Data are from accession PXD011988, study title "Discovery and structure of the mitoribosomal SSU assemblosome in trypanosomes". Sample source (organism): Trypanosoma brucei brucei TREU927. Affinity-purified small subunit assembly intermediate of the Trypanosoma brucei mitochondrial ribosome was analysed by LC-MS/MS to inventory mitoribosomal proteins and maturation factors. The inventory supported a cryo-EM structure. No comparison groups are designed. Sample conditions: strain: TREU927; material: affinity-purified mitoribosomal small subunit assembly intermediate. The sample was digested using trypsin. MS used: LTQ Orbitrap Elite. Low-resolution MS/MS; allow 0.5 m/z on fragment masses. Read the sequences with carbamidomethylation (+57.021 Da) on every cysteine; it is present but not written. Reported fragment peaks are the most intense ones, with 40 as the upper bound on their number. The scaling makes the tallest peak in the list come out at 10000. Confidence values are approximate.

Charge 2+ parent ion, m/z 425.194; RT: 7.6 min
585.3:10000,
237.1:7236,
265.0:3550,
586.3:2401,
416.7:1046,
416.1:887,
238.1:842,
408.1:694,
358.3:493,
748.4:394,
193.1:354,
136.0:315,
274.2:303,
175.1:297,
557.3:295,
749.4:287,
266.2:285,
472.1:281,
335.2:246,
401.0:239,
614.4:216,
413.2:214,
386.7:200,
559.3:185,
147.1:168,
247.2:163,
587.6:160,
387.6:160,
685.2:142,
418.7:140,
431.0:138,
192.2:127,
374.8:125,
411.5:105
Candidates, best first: {"TYYSGMK": "95%"}
Mods: none
Theoretical neutral mass: 848.3738 Da
Share of listed intensity explained: 77%
From protein: Ubiquitin-like domain-containing protein (Tb03.48O8.680, Q582T9)
Protein positions: 219-225
Protein's organism: Trypanosoma brucei
Fragment assignments:
585.3:10000 y(5),
237.1:7236 a(2),
265.0:3550 b(2),
586.3:2401 y(5) iso1,
416.7:1046 unassigned,
416.1:887 precursor-18^2,
238.1:842 unassigned,
408.1:694 unassigned,
358.3:493 unassigned,
748.4:394 y(6),
193.1:354 unassigned,
136.0:315 imm Y,
274.2:303 unassigned,
175.1:297 unassigned,
557.3:295 unassigned,
749.4:287 unassigned,
266.2:285 unassigned,
472.1:281 unassigned,
335.2:246 y(3),
401.0:239 unassigned,
614.4:216 unassigned,
413.2:214 unassigned,
386.7:200 unassigned,
559.3:185 unassigned,
147.1:168 y(1),
247.2:163 unassigned,
587.6:160 unassigned,
387.6:160 unassigned,
685.2:142 unassigned,
418.7:140 unassigned,
431.0:138 unassigned,
192.2:127 unassigned,
374.8:125 unassigned,
411.5:105 unassigned